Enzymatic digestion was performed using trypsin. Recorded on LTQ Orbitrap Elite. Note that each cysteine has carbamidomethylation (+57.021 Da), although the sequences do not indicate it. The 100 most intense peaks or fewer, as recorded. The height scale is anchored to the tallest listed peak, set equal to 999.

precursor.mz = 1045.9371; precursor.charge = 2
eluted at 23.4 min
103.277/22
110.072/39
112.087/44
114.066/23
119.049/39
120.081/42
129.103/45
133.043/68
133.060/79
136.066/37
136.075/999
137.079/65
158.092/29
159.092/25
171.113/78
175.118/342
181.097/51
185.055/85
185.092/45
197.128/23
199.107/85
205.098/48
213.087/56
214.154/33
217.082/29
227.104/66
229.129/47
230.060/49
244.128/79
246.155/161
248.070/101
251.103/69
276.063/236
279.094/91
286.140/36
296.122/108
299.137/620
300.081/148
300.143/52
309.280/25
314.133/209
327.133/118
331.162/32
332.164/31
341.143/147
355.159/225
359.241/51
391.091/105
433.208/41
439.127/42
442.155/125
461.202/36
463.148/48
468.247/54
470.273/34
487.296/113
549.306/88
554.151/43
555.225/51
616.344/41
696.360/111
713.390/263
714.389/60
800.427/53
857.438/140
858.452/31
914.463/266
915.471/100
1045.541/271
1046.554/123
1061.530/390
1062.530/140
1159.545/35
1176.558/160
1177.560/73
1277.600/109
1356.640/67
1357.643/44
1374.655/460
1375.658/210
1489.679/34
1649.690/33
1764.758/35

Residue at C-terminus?
The residue is arginine (R).

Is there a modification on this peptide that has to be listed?
No.

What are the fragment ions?
175.118 is y1, 246.155 is y2, 359.241 is y3, 487.296 is y4, 616.344 is y5, 713.390 is y6, 800.427 is y7, 857.438 is y8, 914.463 is y9, 1061.530 is y10, 1176.558 is y11, 1277.600 is y12, 1374.655 is y13, 1489.679 is y14, 1649.690 is y15, 1764.758 is y16, 327.133 is b2, 442.155 is b3, 158.092 is y1-NH3, 229.129 is y2-NH3, 470.273 is y4-NH3, 696.360 is y6-NH3, 1159.545 is y11-NH3, 1356.640 is y13-H2O, 299.137 is a2, 171.113 is int PT-CO, 181.097 is int PT-H2O, 185.092 is int SP, 199.107 is int PT, 205.098 is int FG, 213.087 is int DP, 217.082 is int TD, 227.104 is int PE, 248.070 is int DC-CO, 251.103 is int YD-CO, 276.063 is int DC, 279.094 is int YD, 296.122 is int DPT-H2O, 314.133 is int DPT, 355.159 is int PEQ, 391.091 is int DCD, 439.127 is int YDC, 461.202 is int PTDF, 554.151 is int YDCD, 112.087 is imm R-NH3, 120.081 is imm F, 133.043 is imm C(cam), 136.075 is imm Y, 137.079 is imm Y+i, 300.143 is a2+i, 714.389 is y6+i, 915.471 is y9+i, 1062.530 is y10+i, 1177.560 is y11+i, 1357.643 is y13-H2O+i, 1375.658 is y13+i

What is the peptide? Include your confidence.
- YYDCDPTDFGGSPEQIAR | 0.99